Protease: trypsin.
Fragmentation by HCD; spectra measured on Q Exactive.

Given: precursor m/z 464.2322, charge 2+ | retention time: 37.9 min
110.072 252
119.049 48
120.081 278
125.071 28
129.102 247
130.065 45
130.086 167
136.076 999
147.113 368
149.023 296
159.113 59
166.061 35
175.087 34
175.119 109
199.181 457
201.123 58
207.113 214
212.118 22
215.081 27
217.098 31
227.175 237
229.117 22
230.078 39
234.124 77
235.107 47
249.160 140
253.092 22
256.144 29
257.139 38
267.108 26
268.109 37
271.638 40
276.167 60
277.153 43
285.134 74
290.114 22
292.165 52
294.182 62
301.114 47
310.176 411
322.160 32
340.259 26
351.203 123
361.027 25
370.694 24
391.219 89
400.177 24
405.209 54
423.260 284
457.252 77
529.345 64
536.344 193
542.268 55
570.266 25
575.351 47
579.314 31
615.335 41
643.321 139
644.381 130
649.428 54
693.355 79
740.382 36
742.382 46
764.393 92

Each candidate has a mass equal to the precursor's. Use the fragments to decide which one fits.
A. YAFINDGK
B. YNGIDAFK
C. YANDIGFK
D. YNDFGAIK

YANDIGFK, labeled C. For the b and y ions, the match counts are 4 for A, 3 for B, 7 for C and 2 for D.

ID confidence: almost certain, 99%
Peaks accounted for: 120.081 is Imm-F, 129.102 is y1-H2O, 130.086 is y1-NH3, 136.076 is Imm-Y, 147.113 is y1, 207.113 is a2, 217.098 is b2-H2O, 235.107 is b2, 277.153 is y2-NH3, 294.182 is y2, 301.114 is int(AND), 351.203 is y3, 579.314 is y5, 693.355 is y6, 764.393 is y7